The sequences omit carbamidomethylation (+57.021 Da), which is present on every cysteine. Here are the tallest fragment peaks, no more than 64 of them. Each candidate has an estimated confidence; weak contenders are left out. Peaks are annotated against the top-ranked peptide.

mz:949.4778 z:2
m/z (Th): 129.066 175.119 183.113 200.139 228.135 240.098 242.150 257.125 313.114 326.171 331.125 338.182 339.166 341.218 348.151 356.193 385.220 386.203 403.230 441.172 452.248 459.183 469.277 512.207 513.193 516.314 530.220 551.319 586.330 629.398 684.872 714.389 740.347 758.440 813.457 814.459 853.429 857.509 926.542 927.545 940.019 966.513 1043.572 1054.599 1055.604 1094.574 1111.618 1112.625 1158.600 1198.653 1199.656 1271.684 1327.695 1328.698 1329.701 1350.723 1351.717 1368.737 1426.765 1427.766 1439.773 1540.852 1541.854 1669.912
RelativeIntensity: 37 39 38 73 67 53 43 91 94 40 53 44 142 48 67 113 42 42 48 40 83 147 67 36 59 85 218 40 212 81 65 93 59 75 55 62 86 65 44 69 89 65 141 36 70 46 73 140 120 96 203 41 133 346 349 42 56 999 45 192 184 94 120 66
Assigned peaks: [(403.23, "y3"), (516.31, "y4"), (629.40, "y5"), (758.44, "y6"), (857.51, "y7"), (1043.57, "y9"), (1158.60, "y10"), (1271.68, "y11"), (1368.74, "y12"), (684.87, "y12²⁺"), (1439.77, "y13"), (331.13, "b3"), (459.18, "b4"), (530.22, "b5"), (385.22, "y3-H2O"), (386.20, "y3-NH3"), (1350.72, "y12-H2O"), (1351.72, "y12-NH3"), (313.11, "b3-H2O"), (441.17, "b4-H2O"), (512.21, "b5-H2O"), (513.19, "b5-NH3"), (242.15, "LQ internal"), (257.13, "QQ internal"), (326.17, "PLD internal")]
Candidate: DSQQAPLDGEVELLQQK
Probability: 0.99
Mods: none
Chemical formula: C80H132N22O31
Theoretical neutral mass: 1896.9429 Da
Bonds covered: 11 of 16
Protein: Pericentrin (PCNT, O95613)
Residues: 1519-1535
Protein's organism: Homo sapiens

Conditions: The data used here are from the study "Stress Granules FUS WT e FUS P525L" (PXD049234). The biological material was derived from Homo sapiens. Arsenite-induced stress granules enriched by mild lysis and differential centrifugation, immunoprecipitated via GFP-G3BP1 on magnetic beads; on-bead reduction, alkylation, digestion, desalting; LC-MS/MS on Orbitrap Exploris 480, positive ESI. The protease here was trypsin. Data were collected with HCD fragmentation on Orbitrap Exploris 480.